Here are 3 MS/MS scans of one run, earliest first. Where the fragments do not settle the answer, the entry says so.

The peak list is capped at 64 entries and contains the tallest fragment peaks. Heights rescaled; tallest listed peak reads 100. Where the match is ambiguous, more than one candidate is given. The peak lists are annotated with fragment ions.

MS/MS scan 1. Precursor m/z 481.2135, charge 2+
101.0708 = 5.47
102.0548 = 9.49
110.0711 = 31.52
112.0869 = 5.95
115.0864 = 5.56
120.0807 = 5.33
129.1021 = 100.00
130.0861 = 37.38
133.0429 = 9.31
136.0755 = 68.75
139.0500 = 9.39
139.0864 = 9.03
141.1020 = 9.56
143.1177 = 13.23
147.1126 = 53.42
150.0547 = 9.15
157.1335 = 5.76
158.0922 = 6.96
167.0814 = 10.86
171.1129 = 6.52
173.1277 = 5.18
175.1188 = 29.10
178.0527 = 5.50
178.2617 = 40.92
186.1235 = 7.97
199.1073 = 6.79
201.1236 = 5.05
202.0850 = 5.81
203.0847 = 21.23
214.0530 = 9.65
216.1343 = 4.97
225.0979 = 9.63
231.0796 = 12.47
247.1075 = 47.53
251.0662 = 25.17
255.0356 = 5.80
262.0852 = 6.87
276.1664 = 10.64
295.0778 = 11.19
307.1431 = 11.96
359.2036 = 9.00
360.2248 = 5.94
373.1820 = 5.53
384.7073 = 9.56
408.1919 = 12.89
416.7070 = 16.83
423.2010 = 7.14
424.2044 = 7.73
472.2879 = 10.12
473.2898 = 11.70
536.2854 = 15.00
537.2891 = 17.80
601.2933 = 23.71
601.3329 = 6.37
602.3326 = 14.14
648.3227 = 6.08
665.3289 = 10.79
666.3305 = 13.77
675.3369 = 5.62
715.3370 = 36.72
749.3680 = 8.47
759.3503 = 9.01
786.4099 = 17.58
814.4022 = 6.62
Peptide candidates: unknown

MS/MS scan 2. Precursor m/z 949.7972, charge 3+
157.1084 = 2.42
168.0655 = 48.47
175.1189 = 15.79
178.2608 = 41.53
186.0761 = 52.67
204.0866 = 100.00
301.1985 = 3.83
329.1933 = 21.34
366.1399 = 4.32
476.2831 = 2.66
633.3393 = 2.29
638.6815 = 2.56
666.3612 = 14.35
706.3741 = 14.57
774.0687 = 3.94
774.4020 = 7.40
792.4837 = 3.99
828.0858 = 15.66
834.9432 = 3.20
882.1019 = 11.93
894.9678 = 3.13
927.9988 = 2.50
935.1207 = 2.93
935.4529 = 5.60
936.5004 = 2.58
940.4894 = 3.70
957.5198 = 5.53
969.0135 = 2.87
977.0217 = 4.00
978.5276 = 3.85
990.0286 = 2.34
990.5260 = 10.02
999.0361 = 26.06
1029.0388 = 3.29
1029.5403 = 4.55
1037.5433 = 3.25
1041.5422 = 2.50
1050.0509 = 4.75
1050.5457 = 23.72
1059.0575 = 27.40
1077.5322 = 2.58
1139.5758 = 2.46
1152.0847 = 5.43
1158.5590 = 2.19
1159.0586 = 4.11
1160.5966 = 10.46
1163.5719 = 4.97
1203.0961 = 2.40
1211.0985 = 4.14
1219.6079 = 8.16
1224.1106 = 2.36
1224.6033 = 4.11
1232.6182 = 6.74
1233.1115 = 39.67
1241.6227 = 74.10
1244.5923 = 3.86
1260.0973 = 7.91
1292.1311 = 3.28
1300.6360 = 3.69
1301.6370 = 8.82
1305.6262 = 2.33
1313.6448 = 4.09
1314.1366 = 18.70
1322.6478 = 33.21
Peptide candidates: none found

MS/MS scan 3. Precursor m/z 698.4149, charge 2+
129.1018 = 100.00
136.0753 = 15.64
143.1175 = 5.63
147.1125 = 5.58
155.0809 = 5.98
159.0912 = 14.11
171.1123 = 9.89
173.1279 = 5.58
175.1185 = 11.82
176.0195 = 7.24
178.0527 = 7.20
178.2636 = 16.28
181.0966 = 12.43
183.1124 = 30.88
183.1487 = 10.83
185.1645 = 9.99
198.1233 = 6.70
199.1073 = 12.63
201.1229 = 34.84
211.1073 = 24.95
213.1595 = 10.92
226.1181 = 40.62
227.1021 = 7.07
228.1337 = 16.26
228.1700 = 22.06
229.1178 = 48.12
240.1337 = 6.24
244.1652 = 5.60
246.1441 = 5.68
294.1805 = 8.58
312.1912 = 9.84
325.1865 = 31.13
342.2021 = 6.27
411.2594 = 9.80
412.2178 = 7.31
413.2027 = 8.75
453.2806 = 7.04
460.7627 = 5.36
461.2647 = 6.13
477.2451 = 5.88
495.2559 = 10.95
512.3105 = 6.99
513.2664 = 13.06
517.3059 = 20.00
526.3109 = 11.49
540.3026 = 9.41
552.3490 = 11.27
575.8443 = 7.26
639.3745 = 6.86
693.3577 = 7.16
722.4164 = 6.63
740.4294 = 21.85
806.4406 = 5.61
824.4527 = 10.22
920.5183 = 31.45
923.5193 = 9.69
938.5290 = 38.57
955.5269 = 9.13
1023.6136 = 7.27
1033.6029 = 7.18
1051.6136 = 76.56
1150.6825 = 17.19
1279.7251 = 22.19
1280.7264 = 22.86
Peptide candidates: no reliable match

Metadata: The sample is from Homo sapiens. Conditions of this sample: strain: HEK293T expressing RUNX1-Clu-Myc; genotype: overexpression of RUNX1-Clu-Myc; treatment: MG132 then Lanatoside C; dose: MG132 5 µM; time: MG132 1 h, then Lanatoside C 6 h. Enzymatic digestion was performed using trypsin. Acquisition: HCD on Orbitrap Fusion Lumos.